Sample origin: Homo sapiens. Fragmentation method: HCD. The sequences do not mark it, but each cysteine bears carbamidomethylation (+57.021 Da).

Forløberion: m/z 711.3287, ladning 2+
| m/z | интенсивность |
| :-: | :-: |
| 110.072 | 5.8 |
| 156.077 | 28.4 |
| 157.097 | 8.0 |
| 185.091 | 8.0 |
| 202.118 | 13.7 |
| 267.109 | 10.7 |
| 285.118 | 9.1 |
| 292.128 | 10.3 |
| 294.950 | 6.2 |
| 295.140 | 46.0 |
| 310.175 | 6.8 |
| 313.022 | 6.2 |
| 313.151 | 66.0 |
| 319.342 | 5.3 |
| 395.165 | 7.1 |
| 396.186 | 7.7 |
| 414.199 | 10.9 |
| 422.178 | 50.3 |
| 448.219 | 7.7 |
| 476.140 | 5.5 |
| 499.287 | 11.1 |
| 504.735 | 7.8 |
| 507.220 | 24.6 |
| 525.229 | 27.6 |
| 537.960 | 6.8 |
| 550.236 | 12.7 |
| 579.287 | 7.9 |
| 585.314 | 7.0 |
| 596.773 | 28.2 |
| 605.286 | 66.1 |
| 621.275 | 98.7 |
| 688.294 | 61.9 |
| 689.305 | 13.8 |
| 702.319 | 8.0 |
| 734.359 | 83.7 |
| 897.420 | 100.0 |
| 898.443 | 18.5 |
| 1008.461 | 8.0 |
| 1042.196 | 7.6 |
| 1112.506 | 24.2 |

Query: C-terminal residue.
Histidine (H).

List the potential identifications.
[Gln->pyro-Glu]-QTPSQYLAQHEH
Certainty: 99%

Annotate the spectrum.
897.420,y7
621.275,y5
734.359,y6
605.286,y10^2
313.151,int PSQ
688.294,b6
422.178,y3
295.140,int PSQ-H2O
156.077,y1
596.773,y10-NH3^2
525.229,b5
507.220,b5-H2O
1112.506,y9
550.236,y4
414.199,int TPSQ
267.109,y2-H2O
292.128,b3-H2O
285.118,y2
185.091,a2
702.319,precursor-H2O^2
1008.461,y8-NH3
504.735,y8-NH3^2
395.165,int QHE
110.072,Imm-H